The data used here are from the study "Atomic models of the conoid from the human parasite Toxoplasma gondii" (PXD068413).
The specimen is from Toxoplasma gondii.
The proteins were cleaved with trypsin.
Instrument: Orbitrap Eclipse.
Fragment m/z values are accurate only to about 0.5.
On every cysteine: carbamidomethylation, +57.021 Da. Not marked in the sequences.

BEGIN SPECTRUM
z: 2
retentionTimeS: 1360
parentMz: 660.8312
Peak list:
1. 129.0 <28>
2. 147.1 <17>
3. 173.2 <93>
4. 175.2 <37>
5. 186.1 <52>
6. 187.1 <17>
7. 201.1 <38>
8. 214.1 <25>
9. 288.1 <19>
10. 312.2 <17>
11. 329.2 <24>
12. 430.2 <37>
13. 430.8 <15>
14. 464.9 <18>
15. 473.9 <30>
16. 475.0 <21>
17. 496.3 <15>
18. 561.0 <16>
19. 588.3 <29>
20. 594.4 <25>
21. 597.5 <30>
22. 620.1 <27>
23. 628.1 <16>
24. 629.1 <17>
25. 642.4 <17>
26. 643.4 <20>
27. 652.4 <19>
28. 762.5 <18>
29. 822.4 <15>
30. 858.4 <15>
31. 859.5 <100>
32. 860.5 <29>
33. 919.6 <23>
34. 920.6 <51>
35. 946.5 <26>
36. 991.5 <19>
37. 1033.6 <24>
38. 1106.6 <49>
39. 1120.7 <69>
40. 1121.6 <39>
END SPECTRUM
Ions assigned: 175.2 (y1+ +R) | 312.2 (y2+ +H) | 588.3 (y4+ +LY) | 762.5 (y6+ +SS) | 859.5 (y7+ +P) | 430.2 (y7++) | 946.5 (y8+ +S) | 473.9 (y8++) | 1033.6 (y9+ +S) | 1120.7 (y10+ +S) | 561.0 (y10++) | 201.1 (b2+ +SI) | 288.1 (b3+ +S) | 464.9 (y8-H2O++) | 991.5 (b10-H2O+) | 173.2 (a2+) | 860.5 (y7+ isotope) | 1121.6 (y10+ isotope)
Ranking:
- SISSSPSSLYHR [0.99]
Modifications: none | Chemical formula: C56H89N17O20 | Explained intensity: 55% | Bond coverage: 8 of 11 | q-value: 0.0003 | Protein: Uncharacterized protein (TGME49_247050, S8EV82) | Organism: Toxoplasma gondii | Measured neutral mass: 1319.648 Da | Residues whose order the peaks leave open: S1-I2, L9-Y10